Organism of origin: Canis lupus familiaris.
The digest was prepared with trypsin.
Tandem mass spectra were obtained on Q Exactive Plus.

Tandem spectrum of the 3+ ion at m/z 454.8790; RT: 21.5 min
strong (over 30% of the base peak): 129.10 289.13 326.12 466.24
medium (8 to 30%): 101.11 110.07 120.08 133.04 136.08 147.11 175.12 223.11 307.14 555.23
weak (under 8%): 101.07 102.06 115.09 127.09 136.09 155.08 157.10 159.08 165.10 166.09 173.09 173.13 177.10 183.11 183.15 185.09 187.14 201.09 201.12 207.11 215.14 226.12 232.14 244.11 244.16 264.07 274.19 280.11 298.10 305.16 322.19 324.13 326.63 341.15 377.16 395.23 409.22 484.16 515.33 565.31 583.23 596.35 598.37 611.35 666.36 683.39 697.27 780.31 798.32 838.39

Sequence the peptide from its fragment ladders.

Precursor m/z 454.8790, charge 3+, neutral mass 1361.615 Da.

The y-ion series, read from the C-terminus, with a start of 19.018 (water plus a proton):
y1 175.12: +156.10 = R
y2 322.19: +147.07 = F
y3 409.22: +87.03 = S
y4 466.24: +57.02 = G
y5 565.31: +99.07 = V
y6 666.36: +101.05 = T
Gap between the last y ion and the whole peptide (MH+): 696.26 = a gap of unknown composition

b ladder from the N-terminus, baseline proton = 1.007:
b ion 324.13: +323.12 = perhaps H + W (order unknown)
b ion 484.16: +160.03 = C(+57.02)
b ion 583.23: +99.07 = V
b ion 697.27: +114.04 = N
b ion 798.32: +101.05 = T

The steps fix [323.12]C(+57.02)VNTVGSFR, where a mass stands for residues that they leave open.

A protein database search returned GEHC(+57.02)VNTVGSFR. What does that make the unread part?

323.12: GEH, 323.123 by calculation
Whole peptide: calculated 1361.615 Da, measured 1361.615.

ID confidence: 99%
What each peak is: 102.06 = Imm-E, 110.07 = Imm-H, 120.08 = Imm-F, 133.04 = Imm-C(cam), 159.08 = a2, 175.12 = y1, 305.16 = y2-NH3, 322.19 = y2, 324.13 = b3, 409.22 = y3, 466.24 = y4, 484.16 = b4, 555.23 = a5, 565.31 = y5, 583.23 = b5, 666.36 = y6, 697.27 = b6, 780.31 = b7-H2O, 798.32 = b7